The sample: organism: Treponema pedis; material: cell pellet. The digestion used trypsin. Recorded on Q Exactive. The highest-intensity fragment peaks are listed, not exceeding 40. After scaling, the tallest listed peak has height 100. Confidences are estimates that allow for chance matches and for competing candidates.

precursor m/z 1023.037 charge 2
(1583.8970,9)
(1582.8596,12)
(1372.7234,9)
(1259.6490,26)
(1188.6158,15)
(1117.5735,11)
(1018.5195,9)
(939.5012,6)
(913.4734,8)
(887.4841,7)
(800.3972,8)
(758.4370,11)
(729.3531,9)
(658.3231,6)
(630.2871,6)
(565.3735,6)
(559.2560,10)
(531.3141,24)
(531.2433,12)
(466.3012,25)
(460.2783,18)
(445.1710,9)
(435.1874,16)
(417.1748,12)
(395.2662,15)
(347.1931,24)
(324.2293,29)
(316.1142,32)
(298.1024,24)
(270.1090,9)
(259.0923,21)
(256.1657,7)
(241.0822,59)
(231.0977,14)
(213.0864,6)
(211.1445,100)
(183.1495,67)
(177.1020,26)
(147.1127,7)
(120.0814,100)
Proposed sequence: EEGFPLIAAVMENIAIAEK
Probability correct: 99%
Formula: C92H149N21O29S
Calculated monoisotopic mass: 2044.0551 Da
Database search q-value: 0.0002
Protein match: Rubrerythrin (TPE_1538, S6A051)
Location: 111-129
Observed mass: 2044.059 Da
Residues whose order the peaks leave open: P5-L6, N13-I14, A17-E18
Matched peaks: 120.0814: imm F; 147.1127: y1; 183.1495: internal-PL-CO; 211.1445: internal-PL; 231.0977: a2; 241.0822: b2-H2O; 256.1657: internal-IAA; 259.0923: b2; 298.1024: b3-H2O; 316.1142: b3; 324.2293: internal-PLI; 347.1931: y3; 395.2662: internal-PLIA; 445.1710: b4-H2O; 460.2783: y4; 466.3012: internal-PLIAA; 531.3141: y5; 565.3735: internal-PLIAAV; 758.4370: y7; 887.4841: y8; 1018.5195: y9; 1117.5735: y10; 1188.6158: y11; 1259.6490: y12; 1372.7234: y13; 1582.8596: y15